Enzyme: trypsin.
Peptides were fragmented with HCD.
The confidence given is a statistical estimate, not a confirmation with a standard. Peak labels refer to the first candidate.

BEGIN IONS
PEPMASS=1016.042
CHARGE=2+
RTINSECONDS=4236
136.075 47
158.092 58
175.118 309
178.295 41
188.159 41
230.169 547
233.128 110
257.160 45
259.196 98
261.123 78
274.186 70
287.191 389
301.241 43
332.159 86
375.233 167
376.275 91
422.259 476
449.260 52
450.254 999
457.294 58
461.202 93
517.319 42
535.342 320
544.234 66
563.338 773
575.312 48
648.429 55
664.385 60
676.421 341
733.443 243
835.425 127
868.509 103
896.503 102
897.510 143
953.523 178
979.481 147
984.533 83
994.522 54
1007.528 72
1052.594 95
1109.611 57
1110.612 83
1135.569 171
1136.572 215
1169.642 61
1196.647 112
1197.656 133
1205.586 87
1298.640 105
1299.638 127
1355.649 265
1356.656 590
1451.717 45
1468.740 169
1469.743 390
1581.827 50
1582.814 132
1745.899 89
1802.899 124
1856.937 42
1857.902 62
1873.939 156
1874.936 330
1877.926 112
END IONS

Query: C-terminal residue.
R = arginine.

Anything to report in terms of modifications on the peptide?
Yes; a TMT 6/10/11-plex tag on the N-terminus.

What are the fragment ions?
- 175.118: y1
- 274.186: y2
- 375.233: y3
- 575.312: y5
- 835.425: y7
- 979.481: y9
- 1135.569: y11
- 1298.640: y12
- 1355.649: y13
- 1468.740: y14
- 1581.827: y15
- 287.191: b1
- 450.254: b2
- 563.338: b3
- 676.421: b4
- 733.443: b5
- 896.503: b6
- 953.523: b7
- 1052.594: b8
- 1109.611: b9
- 1196.647: b10
- 158.092: y1-NH3
- 257.160: y2-NH3
- 1451.717: y14-NH3
- 259.196: a1
- 422.259: a2
- 535.342: a3
- 648.429: a4
- 868.509: a6
- 1007.528: precursor-NH3^2
- 233.128: internal-PY-CO
- 261.123: internal-PY
- 332.159: internal-PYA
- 461.202: internal-PYAE
- 136.075: Y immonium
- 230.169: tag ion
- 1136.572: y11 13C
- 1197.656: b10 13C
- 1299.638: y12 13C

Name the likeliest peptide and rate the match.
[+229.1629]-GYIIGYGVGSPYAETVR (99%)

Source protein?
Netrin receptor DCC (DCC, P43146, Homo sapiens), residues 757 to 773 (shared; other genes: 1).

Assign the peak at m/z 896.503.
The signal at m/z 896.503 is annotated b6: the first 6 residues (GYIIGY), charge 1+.

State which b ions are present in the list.
b1, b2, b3, b4, b5, b6, b7, b8, b9 and b10.

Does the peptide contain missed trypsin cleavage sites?
None were missed.